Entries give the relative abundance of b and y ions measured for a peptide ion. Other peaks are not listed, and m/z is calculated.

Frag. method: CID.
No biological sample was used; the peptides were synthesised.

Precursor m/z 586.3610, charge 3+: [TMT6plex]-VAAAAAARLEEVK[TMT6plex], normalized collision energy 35
m/z=329.24 abundance=18.0 ann=b1
m/z=376.28 abundance=30.0 ann=y1
m/z=400.28 abundance=10.0 ann=b2
m/z=456.28 abundance=30.0 ann=b8++
m/z=471.31 abundance=9.0 ann=b3
m/z=475.34 abundance=32.0 ann=y2
m/z=501.81 abundance=2.0 ann=y6++
m/z=512.83 abundance=2.0 ann=b9++
m/z=537.33 abundance=3.0 ann=y7++
m/z=542.35 abundance=14.0 ann=b4
m/z=572.85 abundance=8.0 ann=y8++
m/z=604.39 abundance=30.0 ann=y3
m/z=608.37 abundance=7.0 ann=y9++
m/z=613.39 abundance=23.0 ann=b5
m/z=641.87 abundance=47.0 ann=b11++
m/z=643.89 abundance=18.0 ann=y10++
m/z=679.40 abundance=28.0 ann=y11++
m/z=684.42 abundance=18.0 ann=b6
m/z=691.40 abundance=14.0 ann=b12++
m/z=714.92 abundance=100.0 ann=y12++
m/z=733.43 abundance=21.0 ann=y4
m/z=755.46 abundance=11.0 ann=b7
m/z=846.51 abundance=24.0 ann=y5
m/z=1282.73 abundance=1.0 ann=b11
m/z=1381.80 abundance=1.0 ann=b12

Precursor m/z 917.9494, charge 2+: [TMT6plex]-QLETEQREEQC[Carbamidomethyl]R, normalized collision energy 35
m/z=335.15 abundance=3.6 ann=y2
m/z=358.23 abundance=25.0 ann=b1
m/z=463.21 abundance=44.7 ann=y3
m/z=471.31 abundance=25.0 ann=b2
m/z=557.81 abundance=5.4 ann=b7++
m/z=592.25 abundance=37.5 ann=y4
m/z=600.36 abundance=62.5 ann=b3
m/z=618.28 abundance=21.4 ann=y9++
m/z=622.33 abundance=3.6 ann=b8++
m/z=682.80 abundance=7.1 ann=y10++
m/z=686.85 abundance=7.1 ann=b9++
m/z=701.40 abundance=14.3 ann=b4
m/z=721.29 abundance=21.4 ann=y5
m/z=739.34 abundance=12.5 ann=y11++
m/z=750.88 abundance=7.1 ann=b10++
m/z=830.45 abundance=100.0 ann=b5
m/z=830.89 abundance=91.1 ann=b11++
m/z=877.39 abundance=3.6 ann=y6
m/z=958.50 abundance=8.9 ann=b6
m/z=1005.45 abundance=41.1 ann=y7
m/z=1114.61 abundance=12.5 ann=b7
m/z=1235.54 abundance=26.8 ann=y9
m/z=1243.65 abundance=28.6 ann=b8
m/z=1364.59 abundance=1.8 ann=y10
m/z=1372.69 abundance=51.8 ann=b9
m/z=1477.67 abundance=5.4 ann=y11
m/z=1500.75 abundance=5.4 ann=b10
m/z=1660.78 abundance=12.5 ann=b11

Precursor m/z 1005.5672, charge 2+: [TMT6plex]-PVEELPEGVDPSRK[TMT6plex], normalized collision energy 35
m/z=376.28 abundance=6.0 ann=y1
m/z=426.29 abundance=3.0 ann=b2
m/z=555.33 abundance=8.0 ann=b3
m/z=663.88 abundance=1.0 ann=y10++
m/z=684.38 abundance=21.0 ann=b4
m/z=716.46 abundance=100.0 ann=y4
m/z=728.40 abundance=1.0 ann=y11++
m/z=797.46 abundance=27.0 ann=b5
m/z=817.93 abundance=3.0 ann=b13++
m/z=831.49 abundance=3.0 ann=y5
m/z=894.51 abundance=1.0 ann=b6
m/z=930.56 abundance=2.0 ann=y6
m/z=987.58 abundance=11.0 ann=y7
m/z=1023.56 abundance=7.0 ann=b7
m/z=1080.58 abundance=2.0 ann=b8
m/z=1179.65 abundance=4.0 ann=b9
m/z=1213.67 abundance=16.0 ann=y9
m/z=1294.67 abundance=70.0 ann=b10
m/z=1326.76 abundance=5.0 ann=y10
m/z=1455.80 abundance=3.0 ann=y11
m/z=1584.84 abundance=2.0 ann=y12
m/z=1634.86 abundance=1.0 ann=b13

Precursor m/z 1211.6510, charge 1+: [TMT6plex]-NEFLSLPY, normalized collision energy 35
m/z=473.26 abundance=5.0 ann=b2
m/z=592.33 abundance=2.0 ann=y5
m/z=620.32 abundance=12.0 ann=b3
m/z=733.41 abundance=21.0 ann=b4
m/z=820.44 abundance=46.0 ann=b5
m/z=933.52 abundance=100.0 ann=b6
m/z=1030.58 abundance=15.0 ann=b7

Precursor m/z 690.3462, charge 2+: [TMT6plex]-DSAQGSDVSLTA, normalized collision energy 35
m/z=304.19 abundance=6.2 ann=y3
m/z=345.20 abundance=6.2 ann=b1
m/z=391.22 abundance=25.0 ann=y4
m/z=503.27 abundance=25.0 ann=b3
m/z=605.31 abundance=25.0 ann=y6
m/z=631.32 abundance=87.5 ann=b4
m/z=749.37 abundance=12.5 ann=y8
m/z=775.38 abundance=25.0 ann=b6
m/z=877.43 abundance=18.7 ann=y9
m/z=890.41 abundance=18.7 ann=b7
m/z=989.47 abundance=100.0 ann=b8
m/z=1076.51 abundance=37.5 ann=b9
m/z=1189.59 abundance=68.7 ann=b10

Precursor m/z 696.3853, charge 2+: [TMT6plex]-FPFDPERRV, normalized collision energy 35
m/z=274.19 abundance=1.0 ann=y2
m/z=377.24 abundance=8.0 ann=b1
m/z=430.29 abundance=8.0 ann=y3
m/z=508.27 abundance=2.0 ann=y8++
m/z=621.36 abundance=2.0 ann=b3
m/z=637.85 abundance=46.0 ann=b8++
m/z=656.38 abundance=65.0 ann=y5
m/z=736.39 abundance=100.0 ann=b4
m/z=962.48 abundance=11.0 ann=b6
m/z=1015.53 abundance=5.0 ann=y8
m/z=1118.58 abundance=2.0 ann=b7

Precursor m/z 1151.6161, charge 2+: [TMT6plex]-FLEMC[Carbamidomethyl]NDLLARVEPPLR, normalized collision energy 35
m/z=377.24 abundance=7.0 ann=b1
m/z=385.26 abundance=2.0 ann=y3
m/z=482.31 abundance=100.0 ann=y4
m/z=490.32 abundance=9.0 ann=b2
m/z=582.37 abundance=7.0 ann=y10++
m/z=611.35 abundance=4.0 ann=y5
m/z=619.37 abundance=20.0 ann=b3
m/z=696.90 abundance=2.0 ann=y12++
m/z=710.42 abundance=8.0 ann=y6
m/z=750.41 abundance=15.0 ann=b4
m/z=796.91 abundance=5.0 ann=b11++
m/z=842.44 abundance=23.0 ann=y14++
m/z=846.44 abundance=1.0 ann=b12++
m/z=866.52 abundance=4.0 ann=y7
m/z=906.96 abundance=6.0 ann=y15++
m/z=910.44 abundance=8.0 ann=b5
m/z=910.97 abundance=26.0 ann=b13++
m/z=937.56 abundance=8.0 ann=y8
m/z=959.49 abundance=11.0 ann=b14++
m/z=963.50 abundance=16.0 ann=y16++
m/z=1008.02 abundance=36.0 ann=b15++
m/z=1024.48 abundance=14.0 ann=b6
m/z=1050.64 abundance=11.0 ann=y9
m/z=1064.56 abundance=24.0 ann=b16++
m/z=1139.51 abundance=46.0 ann=b7
m/z=1163.73 abundance=37.0 ann=y10
m/z=1252.59 abundance=9.0 ann=b8
m/z=1278.75 abundance=3.0 ann=y11
m/z=1365.67 abundance=7.0 ann=b9
m/z=1392.80 abundance=2.0 ann=y12
m/z=1436.71 abundance=5.0 ann=b10
m/z=1552.83 abundance=1.0 ann=y13
m/z=1592.81 abundance=7.0 ann=b11
m/z=1683.87 abundance=4.0 ann=y14
m/z=1691.88 abundance=6.0 ann=b12
m/z=1812.91 abundance=2.0 ann=y15
m/z=1820.92 abundance=83.0 ann=b13

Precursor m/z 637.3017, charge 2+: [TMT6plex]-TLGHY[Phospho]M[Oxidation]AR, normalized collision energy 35
m/z=246.16 abundance=5.0 ann=y2
m/z=331.22 abundance=46.0 ann=b1
m/z=387.14 abundance=3.0 ann=y5++
m/z=393.19 abundance=5.0 ann=y3
m/z=415.65 abundance=3.0 ann=y6++
m/z=441.21 abundance=6.0 ann=b5++
m/z=444.30 abundance=85.0 ann=b2
m/z=472.20 abundance=7.0 ann=y7++
m/z=501.32 abundance=31.0 ann=b3
m/z=514.73 abundance=18.0 ann=b6++
m/z=550.25 abundance=22.0 ann=b7++
m/z=773.28 abundance=19.0 ann=y5
m/z=830.30 abundance=100.0 ann=y6
m/z=881.41 abundance=14.0 ann=b5
m/z=943.39 abundance=32.0 ann=y7
m/z=1028.45 abundance=7.0 ann=b6
m/z=1099.48 abundance=29.0 ann=b7

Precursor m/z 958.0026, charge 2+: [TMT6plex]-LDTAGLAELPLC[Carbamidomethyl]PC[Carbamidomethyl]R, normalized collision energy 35
m/z=343.25 abundance=14.0 ann=b1
m/z=432.20 abundance=16.0 ann=y3
m/z=458.23 abundance=5.0 ann=y7++
m/z=458.28 abundance=80.0 ann=b2
m/z=558.27 abundance=3.0 ann=y9++
m/z=559.33 abundance=22.0 ann=b3
m/z=592.23 abundance=10.0 ann=y4
m/z=630.37 abundance=27.0 ann=b4
m/z=687.39 abundance=36.0 ann=b5
m/z=705.32 abundance=5.0 ann=y5
m/z=786.88 abundance=5.0 ann=y14++
m/z=802.37 abundance=100.0 ann=y6
m/z=871.51 abundance=40.0 ann=b7
m/z=915.45 abundance=86.0 ann=y7
m/z=1000.55 abundance=94.0 ann=b8
m/z=1044.50 abundance=25.0 ann=y8
m/z=1113.64 abundance=78.0 ann=b9
m/z=1115.53 abundance=55.0 ann=y9
m/z=1210.69 abundance=3.0 ann=b10
m/z=1228.62 abundance=14.0 ann=y10
m/z=1285.64 abundance=40.0 ann=y11
m/z=1323.77 abundance=10.0 ann=b11
m/z=1356.68 abundance=21.0 ann=y12
m/z=1457.72 abundance=68.0 ann=y13
m/z=1483.80 abundance=13.0 ann=b12
m/z=1572.75 abundance=24.0 ann=y14
m/z=1740.89 abundance=6.0 ann=b14